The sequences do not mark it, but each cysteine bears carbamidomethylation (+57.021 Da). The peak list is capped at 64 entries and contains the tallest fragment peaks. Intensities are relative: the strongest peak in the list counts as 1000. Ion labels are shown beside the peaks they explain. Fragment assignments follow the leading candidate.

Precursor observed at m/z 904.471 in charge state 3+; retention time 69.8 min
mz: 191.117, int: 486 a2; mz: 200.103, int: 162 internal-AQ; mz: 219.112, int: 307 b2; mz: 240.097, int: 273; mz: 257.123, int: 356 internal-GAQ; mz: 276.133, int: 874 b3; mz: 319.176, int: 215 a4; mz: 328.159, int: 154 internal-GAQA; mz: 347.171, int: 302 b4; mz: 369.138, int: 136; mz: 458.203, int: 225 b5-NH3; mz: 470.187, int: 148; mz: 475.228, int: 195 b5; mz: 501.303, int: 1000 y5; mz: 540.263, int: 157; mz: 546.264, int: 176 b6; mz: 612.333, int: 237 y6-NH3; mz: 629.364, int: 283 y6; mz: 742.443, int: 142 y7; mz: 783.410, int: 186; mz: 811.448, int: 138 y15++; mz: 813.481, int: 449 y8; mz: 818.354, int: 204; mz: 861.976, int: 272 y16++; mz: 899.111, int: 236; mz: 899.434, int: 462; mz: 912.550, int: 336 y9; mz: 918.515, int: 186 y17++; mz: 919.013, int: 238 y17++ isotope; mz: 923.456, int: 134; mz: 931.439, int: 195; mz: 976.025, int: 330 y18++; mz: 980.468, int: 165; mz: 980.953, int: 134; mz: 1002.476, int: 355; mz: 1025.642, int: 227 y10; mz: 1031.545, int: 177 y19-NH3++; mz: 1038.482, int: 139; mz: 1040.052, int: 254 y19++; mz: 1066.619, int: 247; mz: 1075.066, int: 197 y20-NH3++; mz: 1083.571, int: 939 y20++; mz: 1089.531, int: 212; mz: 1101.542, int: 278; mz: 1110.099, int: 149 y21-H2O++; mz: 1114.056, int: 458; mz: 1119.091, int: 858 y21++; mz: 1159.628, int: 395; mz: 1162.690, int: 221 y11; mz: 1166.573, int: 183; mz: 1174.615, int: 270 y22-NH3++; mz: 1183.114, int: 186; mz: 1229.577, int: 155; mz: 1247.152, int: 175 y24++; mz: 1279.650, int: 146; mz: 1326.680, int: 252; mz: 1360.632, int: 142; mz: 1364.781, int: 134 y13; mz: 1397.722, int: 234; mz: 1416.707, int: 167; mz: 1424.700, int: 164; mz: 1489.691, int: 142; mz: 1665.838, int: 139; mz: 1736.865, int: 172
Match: AFGAQASQDLTEQTTHLVAIQPGTVK
Estimated probability: 99%
Theoretical neutral mass: 2710.3926 Da
Intensity explained: 62%
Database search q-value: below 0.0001
Order taken from the database: A1-F2, E12-Q13, P22-K26

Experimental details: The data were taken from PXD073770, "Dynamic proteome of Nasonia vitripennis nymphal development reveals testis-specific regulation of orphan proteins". The analysed material came from Nasonia vitripennis. The peptides result from digestion with trypsin. Data acquired on Q Exactive HF.